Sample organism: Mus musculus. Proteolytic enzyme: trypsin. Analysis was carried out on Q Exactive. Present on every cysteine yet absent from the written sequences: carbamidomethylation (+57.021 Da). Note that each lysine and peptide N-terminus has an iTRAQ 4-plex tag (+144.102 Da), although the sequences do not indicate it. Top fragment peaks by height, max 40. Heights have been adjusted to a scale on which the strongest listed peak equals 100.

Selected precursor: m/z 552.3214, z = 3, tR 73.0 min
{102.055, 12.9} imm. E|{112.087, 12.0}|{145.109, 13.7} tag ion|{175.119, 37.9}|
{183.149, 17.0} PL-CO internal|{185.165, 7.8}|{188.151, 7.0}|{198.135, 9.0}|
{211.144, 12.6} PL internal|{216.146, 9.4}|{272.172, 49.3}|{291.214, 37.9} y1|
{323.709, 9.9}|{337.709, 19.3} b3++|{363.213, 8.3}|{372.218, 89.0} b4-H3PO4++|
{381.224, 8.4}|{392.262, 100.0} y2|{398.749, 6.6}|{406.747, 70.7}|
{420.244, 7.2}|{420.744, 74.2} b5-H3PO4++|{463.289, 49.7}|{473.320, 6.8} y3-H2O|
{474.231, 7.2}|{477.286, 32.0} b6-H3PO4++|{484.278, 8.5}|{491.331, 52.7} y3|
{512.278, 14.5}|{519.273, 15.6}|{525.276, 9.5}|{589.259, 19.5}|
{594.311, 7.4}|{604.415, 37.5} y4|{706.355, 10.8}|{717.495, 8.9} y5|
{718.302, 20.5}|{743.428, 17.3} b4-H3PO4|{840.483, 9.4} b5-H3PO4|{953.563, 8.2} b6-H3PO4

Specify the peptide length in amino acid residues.
It has 10 residues.

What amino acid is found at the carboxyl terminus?
It is lysine (K).

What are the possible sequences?
KQES(ph)PLLVTK
Assignment confidence: confident

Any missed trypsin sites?
The count is 1, after K1.